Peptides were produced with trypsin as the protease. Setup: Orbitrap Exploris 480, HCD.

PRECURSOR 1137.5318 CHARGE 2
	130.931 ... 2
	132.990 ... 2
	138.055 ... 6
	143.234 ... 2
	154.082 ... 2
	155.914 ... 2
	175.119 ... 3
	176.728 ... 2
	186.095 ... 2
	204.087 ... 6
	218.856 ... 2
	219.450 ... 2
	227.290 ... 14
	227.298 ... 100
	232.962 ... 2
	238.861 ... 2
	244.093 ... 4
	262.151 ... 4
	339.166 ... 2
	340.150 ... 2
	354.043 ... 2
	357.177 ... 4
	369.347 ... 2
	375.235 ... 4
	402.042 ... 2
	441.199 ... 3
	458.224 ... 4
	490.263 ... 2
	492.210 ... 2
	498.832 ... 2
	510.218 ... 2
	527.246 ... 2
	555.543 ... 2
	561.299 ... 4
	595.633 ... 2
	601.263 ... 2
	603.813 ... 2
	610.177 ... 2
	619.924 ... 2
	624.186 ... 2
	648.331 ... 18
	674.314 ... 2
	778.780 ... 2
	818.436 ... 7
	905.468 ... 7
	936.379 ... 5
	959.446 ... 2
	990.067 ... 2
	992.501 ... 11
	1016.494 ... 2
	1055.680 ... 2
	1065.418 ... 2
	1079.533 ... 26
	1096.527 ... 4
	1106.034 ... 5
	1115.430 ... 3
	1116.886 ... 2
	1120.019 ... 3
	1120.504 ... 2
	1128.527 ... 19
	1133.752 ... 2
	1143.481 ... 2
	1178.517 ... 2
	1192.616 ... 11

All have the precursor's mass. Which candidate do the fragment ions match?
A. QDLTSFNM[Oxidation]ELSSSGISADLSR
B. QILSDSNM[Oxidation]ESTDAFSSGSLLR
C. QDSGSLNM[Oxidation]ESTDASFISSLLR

A, i.e. QDLTSFNM[Oxidation]ELSSSGISADLSR. Tally of matched b and y ions: 15 for A, 1 for B and 3 for C.

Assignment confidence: 99%
Ions assigned:
175.119	y1
262.151	y2
375.235	y3
490.263	y4
561.299	y5
648.331	y6
818.436	y8
905.468	y9
992.501	y10
1079.533	y11
1192.616	y12
959.446	y18++
244.093	b2
357.177	b3
458.224	b4
339.166	b3-H2O
340.150	b3-NH3
441.199	b4-NH3
527.246	b5-H2O
674.314	b6-H2O
936.379	b8-NH3
1065.418	b9-NH3
1128.527	precursor-H2O++